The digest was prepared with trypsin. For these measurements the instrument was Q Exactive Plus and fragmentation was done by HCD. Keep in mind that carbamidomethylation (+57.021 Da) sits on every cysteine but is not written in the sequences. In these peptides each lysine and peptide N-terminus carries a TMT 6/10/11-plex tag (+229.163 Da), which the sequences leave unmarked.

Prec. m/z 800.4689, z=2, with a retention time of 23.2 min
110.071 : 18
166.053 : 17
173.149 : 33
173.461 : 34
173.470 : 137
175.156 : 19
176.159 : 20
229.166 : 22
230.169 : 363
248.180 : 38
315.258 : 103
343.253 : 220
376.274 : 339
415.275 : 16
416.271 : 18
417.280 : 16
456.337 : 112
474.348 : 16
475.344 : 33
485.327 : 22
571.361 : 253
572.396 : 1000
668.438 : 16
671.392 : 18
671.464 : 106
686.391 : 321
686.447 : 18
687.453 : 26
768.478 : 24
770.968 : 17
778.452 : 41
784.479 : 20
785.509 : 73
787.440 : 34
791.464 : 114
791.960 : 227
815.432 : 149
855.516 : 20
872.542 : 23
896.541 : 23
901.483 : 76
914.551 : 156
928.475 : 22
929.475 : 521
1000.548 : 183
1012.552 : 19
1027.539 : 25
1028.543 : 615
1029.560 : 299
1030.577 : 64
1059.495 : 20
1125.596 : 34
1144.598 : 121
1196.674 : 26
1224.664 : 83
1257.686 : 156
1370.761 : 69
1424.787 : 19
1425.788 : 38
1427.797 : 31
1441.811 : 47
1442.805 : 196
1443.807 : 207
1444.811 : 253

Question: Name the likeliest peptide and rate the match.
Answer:
#1 LLDDENVPVK	99%

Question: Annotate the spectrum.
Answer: 376.274 [y1] | 475.344 [y2] | 572.396 [y3] | 671.464 [y4] | 785.509 [y5] | 914.551 [y6] | 1144.598 [y8] | 1257.686 [y9] | 343.253 [b1] | 456.337 [b2] | 571.361 [b3] | 686.391 [b4] | 815.432 [b5] | 929.475 [b6] | 1028.543 [b7] | 1125.596 [b8] | 1224.664 [b9] | 768.478 [y5-NH3] | 896.541 [y6-H2O] | 1012.552 [y7-NH3] | 315.258 [a1] | 787.440 [a5] | 901.483 [a6] | 1000.548 [a7] | 1196.674 [a9] | 791.464 [p-H2O++] | 791.960 [p-NH3++] | 230.169 [intact tag]

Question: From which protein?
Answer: RNB domain-containing protein (CTHT_0027950, G0S7F4, Chaetomium thermophilum), residues 908 to 917.

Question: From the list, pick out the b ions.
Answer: b1, b2, b3, b4, b5, b6, b7, b8 and b9.

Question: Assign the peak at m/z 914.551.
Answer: The peak at m/z 914.551 is the ion y6, which here means the last 6 residues (ENVPVK), charge 1+.